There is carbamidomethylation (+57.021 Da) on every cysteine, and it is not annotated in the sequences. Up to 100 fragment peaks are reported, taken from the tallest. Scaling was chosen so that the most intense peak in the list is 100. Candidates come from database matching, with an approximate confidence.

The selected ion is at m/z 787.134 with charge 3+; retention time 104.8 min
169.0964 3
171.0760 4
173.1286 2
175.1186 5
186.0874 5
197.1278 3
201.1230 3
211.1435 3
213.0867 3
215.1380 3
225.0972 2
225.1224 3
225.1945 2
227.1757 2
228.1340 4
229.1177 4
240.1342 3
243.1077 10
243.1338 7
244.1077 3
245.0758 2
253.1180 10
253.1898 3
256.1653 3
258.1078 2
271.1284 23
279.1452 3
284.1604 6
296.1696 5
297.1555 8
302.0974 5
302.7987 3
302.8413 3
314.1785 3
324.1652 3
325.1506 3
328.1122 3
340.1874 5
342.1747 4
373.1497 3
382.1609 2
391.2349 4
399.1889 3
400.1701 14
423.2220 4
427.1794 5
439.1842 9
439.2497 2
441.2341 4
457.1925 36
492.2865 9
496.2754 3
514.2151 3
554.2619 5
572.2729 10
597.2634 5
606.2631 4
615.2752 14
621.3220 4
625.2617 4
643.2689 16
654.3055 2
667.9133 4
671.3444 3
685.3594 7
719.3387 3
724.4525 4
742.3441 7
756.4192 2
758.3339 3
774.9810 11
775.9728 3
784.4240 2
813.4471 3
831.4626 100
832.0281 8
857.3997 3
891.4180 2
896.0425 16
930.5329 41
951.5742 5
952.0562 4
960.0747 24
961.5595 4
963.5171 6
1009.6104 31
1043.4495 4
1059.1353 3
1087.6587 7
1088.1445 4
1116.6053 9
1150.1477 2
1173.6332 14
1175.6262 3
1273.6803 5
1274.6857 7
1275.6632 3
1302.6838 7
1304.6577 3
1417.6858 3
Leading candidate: ANGVVQELTLTLQALGLPRPLR - 0.90
Mods: none | Molecular formula: C105H183N31O30 | Matched intensity: 20% | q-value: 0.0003 | Protein match: Family with sequence similarity 98, member C (Fam98c, E9PYD1) | Taxon: Mus musculus
Identified fragments: y_1 (175.1186), b_2 (186.0874), b_3-H2O (225.0972), b_3 (243.1077), a_4 (314.1785), b_4-H2O (324.1652), b_4-NH3 (325.1506), b_4 (342.1747), y_12²⁺ (667.9133), y_13²⁺ (724.4525), y_14²⁺ (774.9810), y_16²⁺ (896.0425), y_17-NH3²⁺ (951.5742), y_17²⁺ (960.0747), y_18²⁺ (1009.6104), y_19²⁺ (1059.1353), y_20²⁺ (1087.6587)

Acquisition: The sample was prepared from Mus musculus. Experimental condition: strain: C57BL/6; material: jejunum enterocytes. Enzyme used for proteolysis: trypsin. Frag. method: HCD.